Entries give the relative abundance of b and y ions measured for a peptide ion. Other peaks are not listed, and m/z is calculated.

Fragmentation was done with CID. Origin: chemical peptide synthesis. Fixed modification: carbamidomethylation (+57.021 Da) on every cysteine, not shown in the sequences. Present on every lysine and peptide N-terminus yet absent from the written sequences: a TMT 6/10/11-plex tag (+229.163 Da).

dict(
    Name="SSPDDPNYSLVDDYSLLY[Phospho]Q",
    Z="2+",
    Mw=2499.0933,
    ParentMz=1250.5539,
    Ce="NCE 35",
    peaks=[
    (390.106, 110, "y2"),
    (503.190, 536, "y3"),
    (616.274, 244, "y4"),
    (703.306, 524, "y5"),
    (731.341, 536, "b5"),
    (942.437, 402, "b7"),
    (1096.423, 402, "y8"),
    (1105.500, 707, "b8"),
    (1192.532, 853, "b9"),
    (1195.492, 158, "y9"),
    (1305.616, 244, "b10"),
    (1308.576, 195, "y10"),
    (1395.608, 183, "y11"),
    (1404.684, 999, "b11"),
    (1769.767, 353, "y14"),
    (1797.802, 427, "b14"),
    (1884.794, 329, "y15"),
    (1997.918, 536, "b16")
]
)

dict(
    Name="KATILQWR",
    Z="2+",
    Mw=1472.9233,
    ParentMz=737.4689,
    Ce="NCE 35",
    peaks=[
    (361.198, 60, "y2"),
    (436.802, 130, "b4++"),
    (489.257, 70, "y3"),
    (493.344, 150, "b5++"),
    (557.373, 929, "b6++"),
    (587.428, 340, "b1"),
    (602.341, 170, "y4"),
    (650.413, 320, "b7++"),
    (658.465, 380, "b2"),
    (715.425, 999, "y5"),
    (759.513, 110, "b3"),
    (816.473, 100, "y6"),
    (872.597, 210, "b4"),
    (887.510, 390, "y7"),
    (985.681, 290, "b5"),
    (1113.740, 370, "b6"),
    (1299.819, 250, "b7")
]
)

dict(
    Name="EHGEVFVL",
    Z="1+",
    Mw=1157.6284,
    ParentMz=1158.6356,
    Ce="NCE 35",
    peaks=[
    (359.213, 20, "b1"),
    (496.272, 80, "b2"),
    (553.293, 60, "b3"),
    (682.336, 430, "b4"),
    (781.404, 480, "b5"),
    (800.430, 110, "y7"),
    (928.473, 799, "b6"),
    (1027.541, 999, "b7")
]
)

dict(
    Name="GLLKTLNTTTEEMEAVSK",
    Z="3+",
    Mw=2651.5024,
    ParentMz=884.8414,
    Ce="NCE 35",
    peaks=[
    (287.192, 10, "b1"),
    (317.210, 10, "y4++"),
    (376.276, 340, "y1"),
    (400.276, 100, "b2"),
    (435.812, 40, "b4++"),
    (447.252, 40, "y6++"),
    (463.308, 400, "y2"),
    (486.336, 90, "b5++"),
    (511.773, 20, "y7++"),
    (513.360, 80, "b3"),
    (542.878, 80, "b6++"),
    (562.376, 270, "y3"),
    (576.294, 10, "y8++"),
    (599.900, 280, "b7++"),
    (626.818, 20, "y9++"),
    (633.413, 410, "y4"),
    (650.424, 90, "b8++"),
    (677.342, 20, "y10++"),
    (700.948, 220, "b9++"),
    (727.866, 450, "y11++"),
    (751.471, 270, "b10++"),
    (762.456, 400, "y5"),
    (784.887, 70, "y12++"),
    (815.993, 629, "b11++"),
    (841.429, 230, "y13++"),
    (870.618, 200, "b4"),
    (891.953, 10, "y14++"),
    (893.496, 300, "y6"),
    (946.034, 569, "b13++"),
    (971.665, 70, "b5"),
    (1010.555, 929, "b14++"),
    (1022.539, 170, "y7"),
    (1046.074, 999, "b15++"),
    (1070.582, 160, "y15++"),
    (1084.749, 70, "b6"),
    (1095.608, 450, "b16++"),
    (1127.124, 50, "y16++"),
    (1139.124, 240, "b17++"),
    (1151.582, 140, "y8"),
    (1183.666, 250, "y17++"),
    (1198.792, 80, "b7"),
    (1252.629, 100, "y9"),
    (1299.840, 30, "b8"),
    (1353.677, 40, "y10"),
    (1400.888, 20, "b9"),
    (1454.725, 40, "y11"),
    (1501.935, 10, "b10"),
    (1568.768, 30, "y12"),
    (1681.852, 10, "y13"),
    (1760.021, 20, "b12")
]
)

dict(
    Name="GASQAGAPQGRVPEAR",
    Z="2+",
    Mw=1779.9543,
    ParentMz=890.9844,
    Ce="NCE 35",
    peaks=[
    (287.192, 30, "b1"),
    (358.229, 110, "b2"),
    (375.199, 30, "y3"),
    (445.261, 80, "b3"),
    (472.251, 270, "y4"),
    (569.310, 30, "y11++"),
    (571.320, 220, "y5"),
    (573.319, 330, "b4"),
    (604.828, 30, "y12++"),
    (605.828, 210, "b11++"),
    (644.357, 270, "b5"),
    (655.362, 200, "b12++"),
    (668.858, 90, "y13++"),
    (701.378, 350, "b6"),
    (703.889, 160, "b13++"),
    (712.374, 50, "y14++"),
    (727.421, 20, "y6"),
    (747.892, 80, "y15++"),
    (768.410, 480, "b14++"),
    (772.415, 729, "b7"),
    (784.442, 90, "y7"),
    (803.929, 350, "b15++"),
    (869.468, 190, "b8"),
    (997.526, 140, "b9"),
    (1009.554, 170, "y9"),
    (1054.548, 50, "b10"),
    (1080.591, 60, "y10"),
    (1137.612, 80, "y11"),
    (1208.649, 30, "y12"),
    (1210.649, 220, "b11"),
    (1309.717, 310, "b12"),
    (1406.770, 60, "b13"),
    (1494.777, 10, "y15"),
    (1535.813, 999, "b14"),
    (1606.850, 250, "b15")
]
)

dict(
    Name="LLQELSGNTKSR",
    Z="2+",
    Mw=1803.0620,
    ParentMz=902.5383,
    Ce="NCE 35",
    peaks=[
    (343.254, 450, "b1"),
    (456.338, 483, "b2"),
    (489.780, 33, "y7++"),
    (546.322, 50, "y8++"),
    (584.397, 450, "b3"),
    (610.843, 33, "y9++"),
    (619.409, 117, "y3"),
    (674.873, 67, "y10++"),
    (713.440, 999, "b4"),
    (720.457, 150, "y4"),
    (731.415, 233, "y11++"),
    (771.966, 233, "b10++"),
    (815.482, 433, "b11++"),
    (826.524, 583, "b5"),
    (834.500, 133, "y5"),
    (891.521, 233, "y6"),
    (913.556, 133, "b6"),
    (970.577, 83, "b7"),
    (978.553, 749, "y7"),
    (1084.620, 117, "b8"),
    (1091.637, 799, "y8"),
    (1185.668, 50, "b9"),
    (1220.680, 533, "y9"),
    (1348.738, 483, "y10"),
    (1461.822, 633, "y11"),
    (1542.926, 67, "b10"),
    (1629.958, 216, "b11")
]
)

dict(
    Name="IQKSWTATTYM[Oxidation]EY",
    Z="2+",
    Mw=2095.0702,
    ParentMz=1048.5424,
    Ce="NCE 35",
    peaks=[
    (311.124, 20, "y2"),
    (343.254, 40, "b1"),
    (458.159, 70, "y3"),
    (471.313, 40, "b2"),
    (601.869, 170, "b6++"),
    (621.222, 60, "y4"),
    (637.387, 190, "b7++"),
    (687.911, 270, "b8++"),
    (722.270, 40, "y5"),
    (738.435, 340, "b9++"),
    (813.390, 10, "y11++"),
    (819.966, 649, "b10++"),
    (823.318, 40, "y6"),
    (828.571, 160, "b3"),
    (877.419, 30, "y12++"),
    (893.484, 410, "b11++"),
    (894.355, 230, "y7"),
    (915.603, 120, "b4"),
    (958.005, 999, "b12++"),
    (995.403, 80, "y8"),
    (1101.682, 160, "b5"),
    (1181.482, 20, "y9"),
    (1202.730, 210, "b6"),
    (1273.767, 230, "b7"),
    (1374.815, 200, "b8"),
    (1475.862, 110, "b9"),
    (1625.772, 20, "y11"),
    (1638.926, 80, "b10"),
    (1753.830, 20, "y12")
]
)

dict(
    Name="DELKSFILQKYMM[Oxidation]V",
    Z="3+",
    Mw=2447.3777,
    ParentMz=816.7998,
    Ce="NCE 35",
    peaks=[
    (345.197, 264, "b1"),
    (396.162, 29, "y3"),
    (458.745, 59, "y5++"),
    (472.794, 176, "b4++"),
    (474.240, 206, "b2"),
    (516.310, 206, "b5++"),
    (559.225, 59, "y4"),
    (587.324, 88, "b3"),
    (589.845, 881, "b6++"),
    (646.387, 764, "b7++"),
    (702.929, 617, "b8++"),
    (709.393, 59, "y9++"),
    (752.909, 147, "y10++"),
    (766.958, 999, "b9++"),
    (916.483, 206, "y5"),
    (931.538, 176, "y11++"),
    (944.582, 59, "b4"),
    (945.587, 646, "b10++"),
    (988.080, 206, "y12++"),
    (1027.119, 470, "b11++"),
    (1031.614, 29, "b5"),
    (1044.542, 352, "y6"),
    (1052.601, 206, "y13++"),
    (1092.639, 323, "b12++"),
    (1157.626, 294, "y7"),
    (1178.682, 59, "b6"),
    (1270.710, 88, "y8"),
    (1291.766, 147, "b7"),
    (1404.850, 88, "b8")
]
)

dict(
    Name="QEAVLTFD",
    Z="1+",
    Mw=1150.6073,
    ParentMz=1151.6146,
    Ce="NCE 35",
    peaks=[
    (358.229, 60, "b1"),
    (487.271, 320, "b2"),
    (558.308, 549, "b3"),
    (657.377, 979, "b4"),
    (770.461, 999, "b5"),
    (871.509, 659, "b6"),
    (1018.577, 230, "b7")
]
)

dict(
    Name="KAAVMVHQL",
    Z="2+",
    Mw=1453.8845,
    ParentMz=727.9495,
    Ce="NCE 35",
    peaks=[
    (248.648, 40, "y4++"),
    (260.160, 10, "y2"),
    (363.702, 10, "y6++"),
    (397.219, 100, "y3"),
    (414.789, 20, "b4++"),
    (480.309, 90, "b5++"),
    (496.288, 30, "y4"),
    (529.843, 150, "b6++"),
    (587.428, 50, "b1"),
    (598.373, 589, "b7++"),
    (627.328, 80, "y5"),
    (658.465, 40, "b2"),
    (662.402, 999, "b8++"),
    (797.434, 10, "y7"),
    (828.571, 60, "b4"),
    (868.471, 20, "y8"),
    (959.611, 100, "b5"),
    (1058.680, 270, "b6"),
    (1195.739, 40, "b7")
]
)

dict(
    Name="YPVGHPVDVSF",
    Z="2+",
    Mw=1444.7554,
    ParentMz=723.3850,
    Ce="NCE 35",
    peaks=[
    (253.118, 10, "y2"),
    (392.221, 110, "b5++"),
    (393.234, 110, "b1"),
    (400.701, 40, "y7++"),
    (440.748, 30, "b6++"),
    (490.286, 190, "b2"),
    (547.795, 999, "b8++"),
    (566.282, 10, "y5"),
    (589.355, 60, "b3"),
    (597.329, 539, "b9++"),
    (640.845, 300, "b10++"),
    (646.376, 100, "b4"),
    (663.335, 260, "y6"),
    (783.435, 569, "b5"),
    (857.415, 30, "y8"),
    (979.556, 20, "b7"),
    (1053.536, 80, "y10"),
    (1094.583, 10, "b8")
]
)